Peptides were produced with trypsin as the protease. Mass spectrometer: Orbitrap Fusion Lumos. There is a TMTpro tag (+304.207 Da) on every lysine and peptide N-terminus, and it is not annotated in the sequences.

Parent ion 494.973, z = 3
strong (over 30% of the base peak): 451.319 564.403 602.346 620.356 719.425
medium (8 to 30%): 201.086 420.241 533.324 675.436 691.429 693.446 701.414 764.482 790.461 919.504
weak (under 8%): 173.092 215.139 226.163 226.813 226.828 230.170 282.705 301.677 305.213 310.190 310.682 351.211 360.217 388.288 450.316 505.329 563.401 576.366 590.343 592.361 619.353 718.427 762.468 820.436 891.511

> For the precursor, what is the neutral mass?
A neutral mass of 1481.897 Da follows from (m/z − 1.00728) × 3.

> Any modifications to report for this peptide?
No.

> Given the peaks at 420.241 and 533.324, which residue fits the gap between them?
A residue mass of 113.084, that of leucine or isoleucine (L/I), matches the observed gap of 113.083.

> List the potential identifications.
DLSVAELK (prob. 99%)

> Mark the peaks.
451.319 y1; 620.356 b3; 602.346 b3-H2O; 564.403 y2; 719.425 b4; 790.461 b5; 420.241 b1; 533.324 b2; 919.504 b6; 693.446 y3; 764.482 y4; 201.086 int. AE; 701.414 b4-H2O; 691.429 a4; 675.436 y3-H2O; 592.361 a3; 173.092 int. AE-CO; 305.213 intact tag; 282.705 y2++; 505.329 a2; 891.511 a6; 762.468 a5; 226.163 y1++